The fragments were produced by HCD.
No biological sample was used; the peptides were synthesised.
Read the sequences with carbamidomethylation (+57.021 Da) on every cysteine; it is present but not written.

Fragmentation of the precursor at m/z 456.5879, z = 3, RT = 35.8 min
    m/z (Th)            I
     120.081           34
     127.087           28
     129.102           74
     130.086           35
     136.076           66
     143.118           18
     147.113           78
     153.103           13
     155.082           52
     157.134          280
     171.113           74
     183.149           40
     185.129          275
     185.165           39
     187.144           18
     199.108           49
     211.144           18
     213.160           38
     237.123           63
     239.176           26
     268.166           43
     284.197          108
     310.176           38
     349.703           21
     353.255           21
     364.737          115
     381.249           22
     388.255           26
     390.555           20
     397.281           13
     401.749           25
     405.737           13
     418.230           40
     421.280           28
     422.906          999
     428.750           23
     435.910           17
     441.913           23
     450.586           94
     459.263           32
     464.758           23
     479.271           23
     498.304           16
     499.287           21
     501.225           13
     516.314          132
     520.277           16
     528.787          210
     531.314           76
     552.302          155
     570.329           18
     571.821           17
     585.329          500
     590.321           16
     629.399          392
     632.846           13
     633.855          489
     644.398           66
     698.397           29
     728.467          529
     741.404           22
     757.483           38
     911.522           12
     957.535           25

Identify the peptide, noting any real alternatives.
TPIQRAMIFYK
Certainty: 99%
Alternatives: -

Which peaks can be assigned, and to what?
120.081 = imm F, 129.102 = y1-H2O+, 130.086 = y1-NH3+, 136.076 = imm Y, 147.113 = y1+, 171.113 = a2+, 199.108 = b2+, 284.197 = a3+, 310.176 = y2+, 390.555 = y9+++, 422.906 = y10+++, 450.586 = precursor-H2O+++, 464.758 = y7++, 520.277 = y8-NH3++, 528.787 = y8++, 570.329 = y4+, 585.329 = y9++, 633.855 = y10++, 911.522 = b8+